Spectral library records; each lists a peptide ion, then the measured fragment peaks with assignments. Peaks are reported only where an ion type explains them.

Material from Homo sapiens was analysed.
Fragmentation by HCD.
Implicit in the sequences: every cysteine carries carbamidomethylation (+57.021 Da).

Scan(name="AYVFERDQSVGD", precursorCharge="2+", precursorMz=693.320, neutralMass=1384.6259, msms={
    120.081: (10, "imm F"),
    134.045: (22, "y1"),
    136.076: (67, "imm Y"),
    157.097: (7, "internal VG"),
    159.113: (12, "internal SV-CO"),
    173.055: (6, "y2-H2O"),
    187.108: (8, "internal SV"),
    191.066: (32, "y2"),
    207.113: (100, "a2"),
    235.107: (97, "b2"),
    244.093: (3, "internal DQ"),
    263.138: (4, "internal YV"),
    277.118: (3, "internal FE"),
    290.133: (7, "y3"),
    334.176: (19, "b3"),
    505.238: (3, "b8^2+"),
    539.754: (5, "b9-H2O^2+"),
    548.250: (4, "internal FERD"),
    548.759: (5, "b9^2+"),
    766.392: (4, "b6"),
    776.354: (12, "y7"),
    881.413: (9, "b7"),
    887.383: (4, "y8-H2O"),
    905.394: (18, "y8"),
    981.479: (6, "a8"),
    1009.473: (15, "b8"),
    1034.460: (5, "y9-H2O"),
    1052.463: (68, "y9"),
    1068.509: (12, "a9"),
    1078.493: (23, "b9-H2O"),
    1096.505: (39, "b9"),
    1133.514: (3, "y10-H2O"),
    1151.531: (37, "y10"),
    1167.580: (11, "a10"),
    1195.569: (11, "b10")
})
Confidence: 0.99

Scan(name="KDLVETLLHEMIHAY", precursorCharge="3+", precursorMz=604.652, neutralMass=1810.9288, msms={
    110.072: (100, "imm H"),
    136.076: (15, "imm Y"),
    182.082: (36, "y1"),
    201.125: (10, "internal DL-CO"),
    226.120: (16, "b2-H2O"),
    227.102: (13, "b2-NH3"),
    229.119: (14, "internal DL"),
    244.130: (20, "b2"),
    251.150: (7, "internal LH"),
    253.119: (63, "y2"),
    328.186: (6, "internal DLV"),
    357.214: (9, "b3"),
    390.178: (36, "y3"),
    450.706: (18, "y7^2+"),
    456.282: (8, "b4"),
    503.260: (11, "y4"),
    525.304: (11, "b9^2+"),
    581.315: (5, "b10-NH3^2+"),
    585.325: (8, "b5"),
    589.825: (14, "b10^2+"),
    598.979: (25, "prec-NH3^3+"),
    634.305: (17, "y5"),
    646.836: (6, "b11-NH3^2+"),
    655.348: (13, "b11^2+"),
    678.834: (6, "y11^2+"),
    679.334: (6, "y11^2+ 13C"),
    686.375: (12, "b6"),
    703.372: (6, "b12-NH3^2+"),
    711.891: (22, "b12^2+"),
    728.366: (12, "y12^2+"),
    745.330: (8, "y6-H2O"),
    763.343: (25, "y6"),
    780.418: (17, "b13^2+"),
    784.912: (15, "y13^2+"),
    799.457: (25, "b7"),
    842.425: (29, "y14^2+"),
    900.407: (30, "y7"),
    912.545: (31, "b8"),
    1013.486: (12, "y8")
})
Confidence: 0.99

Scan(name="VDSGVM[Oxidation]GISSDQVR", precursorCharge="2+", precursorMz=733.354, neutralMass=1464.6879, msms={
    101.072: (4, "imm Q"),
    129.103: (7, "internal GV-CO"),
    157.098: (4, "internal GV"),
    175.120: (13, "y1"),
    187.109: (7, "a2"),
    201.124: (3, "internal IS"),
    205.065: (4, "internal M[Oxidation]G"),
    215.104: (15, "b2"),
    226.119: (3, "internal SGV-H2O"),
    242.079: (4, "internal DSG-H2O"),
    244.130: (15, "internal SGV"),
    247.112: (4, "internal VM[Oxidation]"),
    260.089: (5, "internal DSG"),
    274.189: (4, "y2"),
    302.136: (3, "b3"),
    304.134: (6, "internal GVM[Oxidation]"),
    318.150: (8, "internal M[Oxidation]GI"),
    331.163: (8, "a4"),
    341.147: (17, "b4-H2O"),
    359.158: (28, "b4"),
    391.166: (10, "internal SGVM[Oxidation]"),
    402.247: (15, "y3"),
    430.232: (13, "a5"),
    440.217: (4, "b5-H2O"),
    458.227: (12, "b5"),
    472.747: (4, "y9-CH4SO^2+"),
    504.745: (10, "y9^2+"),
    517.274: (6, "y4"),
    541.266: (5, "b6-CH4SO"),
    554.280: (4, "y10^2+"),
    594.308: (6, "y12-CH4SO^2+"),
    604.308: (15, "y5"),
    605.263: (4, "b6"),
    626.307: (5, "y12^2+"),
    662.284: (3, "b7"),
    691.341: (100, "y6"),
    701.355: (12, "prec-CH4SO^2+"),
    724.351: (5, "prec-H2O^2+"),
    804.426: (17, "y7"),
    861.447: (97, "y8"),
    944.484: (40, "y9-CH4SO"),
    1008.483: (68, "y9"),
    1043.555: (4, "y10-CH4SO"),
    1100.574: (4, "y11-CH4SO"),
    1107.554: (6, "y10"),
    1164.577: (7, "y11"),
    1251.612: (4, "y12")
})
Confidence: 0.99

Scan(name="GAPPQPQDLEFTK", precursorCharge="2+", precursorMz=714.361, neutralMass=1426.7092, msms={
    101.071: (4, "a2"),
    120.081: (7, "imm F"),
    129.102: (5, "y1-H2O"),
    130.086: (4, "y1-NH3"),
    147.112: (8, "y1"),
    195.114: (1, "internal PP"),
    198.124: (1, "a3"),
    226.118: (9, "b3"),
    230.150: (1, "y2-H2O"),
    248.160: (7, "y2"),
    295.177: (2, "a4"),
    305.160: (1, "b4-H2O"),
    323.171: (12, "b4"),
    341.146: (2, "internal PQD"),
    395.227: (6, "y3"),
    451.232: (2, "b5"),
    489.252: (2, "y8^2+"),
    524.270: (3, "y4"),
    544.271: (3, "y9-H2O^2+"),
    583.272: (2, "internal PQDLE"),
    601.807: (6, "y10^2+"),
    637.351: (4, "y5"),
    641.320: (3, "y11-H2O^2+"),
    650.331: (100, "y11^2+"),
    663.307: (4, "internal PPQPQD"),
    977.492: (21, "y8"),
    1088.529: (3, "y9-NH3"),
    1202.605: (10, "y10")
})
Confidence: 0.99